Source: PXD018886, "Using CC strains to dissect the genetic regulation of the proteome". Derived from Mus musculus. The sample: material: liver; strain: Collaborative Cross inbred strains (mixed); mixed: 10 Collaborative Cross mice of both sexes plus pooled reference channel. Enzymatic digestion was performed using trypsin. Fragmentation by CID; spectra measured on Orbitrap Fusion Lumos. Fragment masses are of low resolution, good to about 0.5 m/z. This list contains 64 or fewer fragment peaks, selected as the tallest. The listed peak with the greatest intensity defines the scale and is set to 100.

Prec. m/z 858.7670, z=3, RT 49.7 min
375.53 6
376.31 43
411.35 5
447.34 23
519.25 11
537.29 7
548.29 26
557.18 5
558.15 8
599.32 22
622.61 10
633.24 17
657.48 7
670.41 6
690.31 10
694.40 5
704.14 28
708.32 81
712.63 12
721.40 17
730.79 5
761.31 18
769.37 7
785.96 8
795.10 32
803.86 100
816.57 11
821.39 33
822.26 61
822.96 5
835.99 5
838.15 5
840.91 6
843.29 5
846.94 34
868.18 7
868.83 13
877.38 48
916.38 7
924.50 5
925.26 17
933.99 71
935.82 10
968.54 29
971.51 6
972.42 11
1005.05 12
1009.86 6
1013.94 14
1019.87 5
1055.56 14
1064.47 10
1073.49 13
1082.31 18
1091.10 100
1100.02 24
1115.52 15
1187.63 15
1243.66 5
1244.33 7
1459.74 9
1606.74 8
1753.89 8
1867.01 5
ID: [TMT6plex]-SMANAGPNTNGSQFFIC[Carbamidomethyl]TAK[TMT6plex] - 99%
Precursor error: +0.8 ppm; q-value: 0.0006; From protein: Peptidyl-prolyl cis-trans isomerase A (Ppia, P17742); Residues: 99-118; Taxon: Mus musculus; Precursor neutral mass: 2573.279 Da; Termini: one end was not made by the enzyme
Peak identities:
* 376.31 = y1
* 411.35 = y5++
* 447.34 = y2
* 519.25 = b3
* 537.29 = b9++
* 548.29 = y3
* 558.15 = y7++
* 622.61 = b11++ or y8++
* 633.24 = b4
* 657.48 = b12-H2O++
* 690.31 = y4-H2O
* 694.40 = y10++
* 708.32 = y4
* 721.40 = b13-H2O++
* 730.79 = b13++
* 761.31 = b6
* 795.10 = b14-H2O++
* 803.86 = b14++
* 821.39 = y5
* 868.83 = b15-H2O++ or b15-NH3++
* 877.38 = b15++
* 933.99 = b16++
* 935.82 = y15++
* 968.54 = y6
* 971.51 = y16++
* 972.42 = b8
* 1005.05 = b17-H2O++
* 1013.94 = b17++
* 1064.47 = b18++ or y18++
* 1073.49 = b9
* 1091.10 = b19-H2O++
* 1100.02 = b19++
* 1115.52 = y7
* 1187.63 = b10
* 1243.66 = y8
* 1459.74 = b13
* 1606.74 = b14
* 1753.89 = b15
* 1867.01 = b16